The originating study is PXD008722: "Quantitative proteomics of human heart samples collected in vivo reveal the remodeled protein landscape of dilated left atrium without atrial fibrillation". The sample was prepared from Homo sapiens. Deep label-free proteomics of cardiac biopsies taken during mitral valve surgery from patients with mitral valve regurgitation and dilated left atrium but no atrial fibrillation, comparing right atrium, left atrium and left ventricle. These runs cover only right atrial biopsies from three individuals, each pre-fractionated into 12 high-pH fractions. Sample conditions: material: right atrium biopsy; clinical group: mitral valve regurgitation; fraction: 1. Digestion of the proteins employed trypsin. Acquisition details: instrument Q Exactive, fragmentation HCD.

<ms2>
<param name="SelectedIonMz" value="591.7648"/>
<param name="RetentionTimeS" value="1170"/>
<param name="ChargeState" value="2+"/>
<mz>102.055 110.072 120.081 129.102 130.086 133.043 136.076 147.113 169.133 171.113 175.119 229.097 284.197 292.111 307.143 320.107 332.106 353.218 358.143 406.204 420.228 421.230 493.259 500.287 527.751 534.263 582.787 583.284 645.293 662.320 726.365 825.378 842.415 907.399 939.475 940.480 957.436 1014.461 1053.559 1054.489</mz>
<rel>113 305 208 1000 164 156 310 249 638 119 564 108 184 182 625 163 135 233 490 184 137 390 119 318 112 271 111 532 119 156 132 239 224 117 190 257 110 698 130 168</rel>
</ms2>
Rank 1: [Gln->pyro-Glu]-QVM[Oxidation]YQQSSGR
Confidence: 0.99
Close rivals: -
Mods: cyclisation to pyroglutamate on the N-terminus and oxidation on M3; Elemental formula: C48H75N15O18S; Mass error: +1.3 ppm; Bond coverage: 5 of 9; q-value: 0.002; Measured neutral mass: 1181.515 Da; Stretches of unproven order: Q1-M3, S7-G9
Fragment ions:
- 136.076: Imm-Y
- 175.119: y1+
- 358.143: b3+
- 406.204: y4+
- 534.263: y5+
- 645.293: y6-NH3+
- 662.320: y6+
- 825.378: y7+